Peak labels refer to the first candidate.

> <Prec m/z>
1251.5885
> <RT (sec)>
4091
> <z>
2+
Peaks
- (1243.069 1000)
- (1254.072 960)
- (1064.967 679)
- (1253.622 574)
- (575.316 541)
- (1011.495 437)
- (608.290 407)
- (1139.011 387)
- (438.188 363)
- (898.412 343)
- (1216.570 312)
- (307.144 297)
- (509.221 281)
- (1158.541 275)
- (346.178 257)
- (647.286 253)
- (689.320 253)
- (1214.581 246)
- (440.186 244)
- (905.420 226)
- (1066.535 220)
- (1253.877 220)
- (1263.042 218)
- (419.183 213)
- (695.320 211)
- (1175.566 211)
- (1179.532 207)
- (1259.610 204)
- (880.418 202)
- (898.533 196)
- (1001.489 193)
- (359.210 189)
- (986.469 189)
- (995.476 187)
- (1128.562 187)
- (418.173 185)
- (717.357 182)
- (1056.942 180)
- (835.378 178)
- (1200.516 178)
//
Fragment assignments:
307.144	y2
438.188	y3
509.221	y4
608.290	y5
1214.581	y11
1064.967	y18^2
575.316	b5
898.412	b7
1011.495	b8
905.420	y8-18
1243.069	precursor-17^2
Suggested sequence: LIFSNC[Carbamidomethyl]YLYNGPHTDVVAMC[Carbamidomethyl]K
Probability: 0.90
Alternatives: n/a
PTMs: carbamidomethylation on C6 and carbamidomethylation on C20; Calculated monoisotopic mass: 2501.1542 Da; Error: +3.3 ppm; Bond coverage: 9 of 20; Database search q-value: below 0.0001; Residues whose order the peaks leave open: L1-F3, S4-N5, C6-Y7, Y9-N10, G11-V16, C20-K21

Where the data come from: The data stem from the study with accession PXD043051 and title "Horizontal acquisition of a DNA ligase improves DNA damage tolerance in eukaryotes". Species sampled: Adineta vaga. Sample conditions: material: whole animal soluble protein extract. The proteins were cleaved with trypsin. Analysis was carried out on timsTOF Pro.